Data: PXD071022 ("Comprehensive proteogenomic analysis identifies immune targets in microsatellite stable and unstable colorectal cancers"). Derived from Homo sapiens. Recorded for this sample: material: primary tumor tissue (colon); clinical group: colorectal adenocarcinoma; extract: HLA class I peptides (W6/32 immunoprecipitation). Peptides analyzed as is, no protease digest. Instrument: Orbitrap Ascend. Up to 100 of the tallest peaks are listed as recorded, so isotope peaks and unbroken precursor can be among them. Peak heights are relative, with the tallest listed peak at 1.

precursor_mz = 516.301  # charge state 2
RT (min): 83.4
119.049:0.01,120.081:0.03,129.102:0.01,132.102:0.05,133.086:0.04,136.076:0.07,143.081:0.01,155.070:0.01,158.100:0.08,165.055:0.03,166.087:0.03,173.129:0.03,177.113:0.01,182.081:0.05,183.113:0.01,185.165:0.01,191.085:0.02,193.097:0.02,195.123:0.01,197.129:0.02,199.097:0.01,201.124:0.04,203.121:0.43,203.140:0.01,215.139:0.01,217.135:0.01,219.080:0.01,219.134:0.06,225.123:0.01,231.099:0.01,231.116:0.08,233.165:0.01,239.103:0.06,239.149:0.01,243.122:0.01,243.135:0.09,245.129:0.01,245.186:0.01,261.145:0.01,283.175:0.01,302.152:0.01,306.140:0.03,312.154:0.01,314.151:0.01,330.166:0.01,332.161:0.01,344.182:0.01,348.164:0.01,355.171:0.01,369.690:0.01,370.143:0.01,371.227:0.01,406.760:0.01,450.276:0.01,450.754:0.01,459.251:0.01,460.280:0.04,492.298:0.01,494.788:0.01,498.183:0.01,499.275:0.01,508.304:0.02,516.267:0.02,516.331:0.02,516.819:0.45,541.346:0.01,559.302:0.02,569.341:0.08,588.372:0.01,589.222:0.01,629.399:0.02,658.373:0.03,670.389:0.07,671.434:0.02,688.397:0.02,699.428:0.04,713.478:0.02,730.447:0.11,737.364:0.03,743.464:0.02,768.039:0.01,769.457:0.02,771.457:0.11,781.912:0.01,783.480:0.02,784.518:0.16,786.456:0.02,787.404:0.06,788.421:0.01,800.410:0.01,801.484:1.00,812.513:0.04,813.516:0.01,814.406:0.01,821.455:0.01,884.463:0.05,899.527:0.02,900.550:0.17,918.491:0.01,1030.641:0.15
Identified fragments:
m/z 132.102: y1 +L
m/z 261.145: y2 +E
m/z 629.399: y5 +RVL
m/z 730.447: y6 +T
m/z 801.484: y7 +A
m/z 900.550: y8 +V
m/z 231.116: b2 +MV
m/z 302.152: b3 +A
m/z 559.302: b5 +TR
m/z 658.373: b6 +V
m/z 771.457: b7 +L
m/z 450.754: b8²⁺ +E
m/z 243.135: y2-H2O
m/z 783.480: y7-H2O
m/z 203.121: a2
m/z 743.464: a7
Hits:
1. MVATRVLEL (confidence 99%)
Modifications: none
Backbone bonds with an ion: 8 of 8
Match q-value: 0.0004
Source protein: Laminin subunit beta-2 (LAMB2, P55268)
Order not shown by the fragments: none